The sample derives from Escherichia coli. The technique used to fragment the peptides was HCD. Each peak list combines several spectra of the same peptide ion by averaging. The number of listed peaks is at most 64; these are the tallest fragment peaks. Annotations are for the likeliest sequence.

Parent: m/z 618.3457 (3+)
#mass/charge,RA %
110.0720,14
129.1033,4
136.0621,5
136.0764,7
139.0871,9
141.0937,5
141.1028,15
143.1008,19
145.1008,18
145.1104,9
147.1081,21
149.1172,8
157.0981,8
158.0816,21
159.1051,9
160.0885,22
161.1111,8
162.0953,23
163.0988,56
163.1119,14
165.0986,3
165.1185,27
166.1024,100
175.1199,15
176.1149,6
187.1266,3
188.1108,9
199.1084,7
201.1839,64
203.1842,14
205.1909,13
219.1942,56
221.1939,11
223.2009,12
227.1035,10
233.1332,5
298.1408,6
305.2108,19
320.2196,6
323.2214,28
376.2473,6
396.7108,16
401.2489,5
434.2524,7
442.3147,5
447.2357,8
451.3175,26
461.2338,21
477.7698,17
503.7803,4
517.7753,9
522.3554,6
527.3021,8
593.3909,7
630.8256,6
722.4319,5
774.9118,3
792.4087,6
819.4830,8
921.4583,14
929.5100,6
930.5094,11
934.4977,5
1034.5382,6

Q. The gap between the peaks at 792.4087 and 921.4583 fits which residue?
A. The residue mass of glutamate (E) is 129.0426, which matches the gap of 129.0496.

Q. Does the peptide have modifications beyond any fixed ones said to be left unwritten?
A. Yes, specifically an iTRAQ 8-plex tag on the N-terminus and an iTRAQ 8-plex tag on K11.

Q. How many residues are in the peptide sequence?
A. 11 residues in total.

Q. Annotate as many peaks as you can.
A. 451.3175 is y1 +K[iTRAQ8plex] | 522.3554 is y2 +A | 593.3909 is y3 +A | 722.4319 is y4 +E | 819.4830 is y5 +P | 434.2524 is b1 +[iTRAQ8plex]-E | 792.4087 is b4 +RSD | 396.7108 is b4(2+) | 921.4583 is b5 +E | 461.2338 is b5(2+) | 1034.5382 is b6 +I | 517.7753 is b6(2+) | 630.8256 is b8(2+) +PE | 401.2489 is y5-H2O(2+) | 305.2108 is intact tag

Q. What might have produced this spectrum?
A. [iTRAQ8plex]-ERSDEIPEAAK[iTRAQ8plex]
Match probability: 99%

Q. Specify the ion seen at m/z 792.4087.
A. m/z 792.4087: b4, the first 4 residues (ERSD), charge 1+.

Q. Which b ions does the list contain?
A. b1, b4, b5, b6 and b8.